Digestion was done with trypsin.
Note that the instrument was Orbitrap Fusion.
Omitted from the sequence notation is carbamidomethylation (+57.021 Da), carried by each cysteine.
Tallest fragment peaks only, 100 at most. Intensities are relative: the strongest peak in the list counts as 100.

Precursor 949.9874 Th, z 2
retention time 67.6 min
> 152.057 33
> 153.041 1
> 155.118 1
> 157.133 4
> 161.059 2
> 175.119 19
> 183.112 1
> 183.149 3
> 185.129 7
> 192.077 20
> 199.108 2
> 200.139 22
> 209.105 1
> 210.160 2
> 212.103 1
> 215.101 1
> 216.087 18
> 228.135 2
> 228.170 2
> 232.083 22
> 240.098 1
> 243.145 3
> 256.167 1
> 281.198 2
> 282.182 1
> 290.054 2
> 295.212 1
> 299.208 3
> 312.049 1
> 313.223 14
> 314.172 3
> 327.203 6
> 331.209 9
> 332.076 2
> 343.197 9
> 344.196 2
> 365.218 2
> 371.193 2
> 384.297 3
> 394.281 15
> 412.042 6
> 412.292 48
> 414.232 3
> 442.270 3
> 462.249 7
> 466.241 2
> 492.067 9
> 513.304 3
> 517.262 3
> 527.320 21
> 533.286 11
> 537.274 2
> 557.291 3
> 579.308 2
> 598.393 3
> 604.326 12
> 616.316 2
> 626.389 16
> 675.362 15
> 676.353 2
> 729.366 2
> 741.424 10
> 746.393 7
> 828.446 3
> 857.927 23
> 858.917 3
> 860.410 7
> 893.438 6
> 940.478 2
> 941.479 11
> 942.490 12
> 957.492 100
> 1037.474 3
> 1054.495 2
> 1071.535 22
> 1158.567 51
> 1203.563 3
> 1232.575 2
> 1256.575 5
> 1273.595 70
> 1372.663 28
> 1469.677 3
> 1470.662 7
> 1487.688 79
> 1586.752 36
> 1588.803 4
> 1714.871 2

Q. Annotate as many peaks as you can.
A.
  957.492 y10
  1487.688 y15
  1273.595 y13
  1158.567 y12
  412.292 b4
  1586.752 y16
  1372.663 y14
  857.927 y17²⁺
  1071.535 y11
  200.139 int AK
  527.320 b5
  175.119 y1
  626.389 b6
  394.281 b4-H2O
  675.362 y7
  313.223 b3
  604.326 y6
  942.490 b9
  941.479 prec-NH3²⁺
  533.286 y5
  343.197 int KVD
  331.209 y3
  462.249 y4
  1470.662 y15-NH3
  746.393 y8
  185.129 b2
  1256.575 y13-NH3
  157.133 a2
  314.172 int VDV
  598.393 a6
  384.297 a4
  414.232 int AKVD
  1469.677 y15-H2O
  828.446 b8
  299.208 int AKV
  228.170 int KV
  729.366 y8-NH3
  295.212 b3-H2O
  215.101 int VD
  212.103 int NP

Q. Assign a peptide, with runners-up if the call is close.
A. IAKVDVDSNPNAAAAMGVR (very strong, 99%)

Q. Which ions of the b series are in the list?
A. b2, b3, b4, b5, b6, b8 and b9.

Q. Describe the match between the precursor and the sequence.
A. The theoretical value, m/z 949.9913, yields a relative error of -4.1 ppm.

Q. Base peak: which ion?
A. Peak m/z 957.492 -> y10: the last 10 residues (PNAAAAMGVR), charge 1+.